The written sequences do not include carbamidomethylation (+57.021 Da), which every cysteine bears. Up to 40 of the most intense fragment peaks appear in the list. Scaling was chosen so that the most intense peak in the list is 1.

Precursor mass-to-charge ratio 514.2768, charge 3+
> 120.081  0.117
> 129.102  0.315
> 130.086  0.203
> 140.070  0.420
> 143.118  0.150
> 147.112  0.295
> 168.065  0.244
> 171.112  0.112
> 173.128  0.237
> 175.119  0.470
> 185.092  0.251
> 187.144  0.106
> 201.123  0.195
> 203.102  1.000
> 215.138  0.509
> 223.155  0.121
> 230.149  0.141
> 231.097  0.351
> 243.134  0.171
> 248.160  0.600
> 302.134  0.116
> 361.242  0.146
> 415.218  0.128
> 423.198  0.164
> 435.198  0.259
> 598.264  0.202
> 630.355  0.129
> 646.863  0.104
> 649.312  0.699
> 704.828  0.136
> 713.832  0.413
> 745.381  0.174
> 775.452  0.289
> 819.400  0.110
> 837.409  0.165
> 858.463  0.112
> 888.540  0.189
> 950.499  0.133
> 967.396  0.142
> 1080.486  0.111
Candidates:
1) TEEGVHITEALITK	90%
Theoretical neutral mass: 1539.8144 Da | Intensity explained: 41% | Bond coverage: 6 of 13 | From protein: Leucine-rich repeat-containing protein 46 (Lrrc46, Q9DAP0) | Location: 15-28 | Precursor neutral mass: 1539.809 Da | Stretches of unproven order: T1-E2, E3-H6, T8-L11
Ion assignments: y1 at 147.112 | y2 at 248.160 | y3 at 361.242 | y7 at 775.452 | y8 at 888.540 | b2 at 231.097 | y1-H2O at 129.102 | y1-NH3 at 130.086 | y2-H2O at 230.149 | y12-H2O 2+ at 646.863 | a2 at 203.102 | int TEA at 302.134 | int ITEA at 415.218 | int EGVH at 423.198

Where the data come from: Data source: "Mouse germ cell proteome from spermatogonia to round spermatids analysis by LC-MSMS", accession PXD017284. Sample from Mus musculus. Sample details: material: male germ cells; time: round spermatids; fraction: fraction 1. enzyme=trypsin. Instrument: Q Exactive HF (fragmentation by HCD).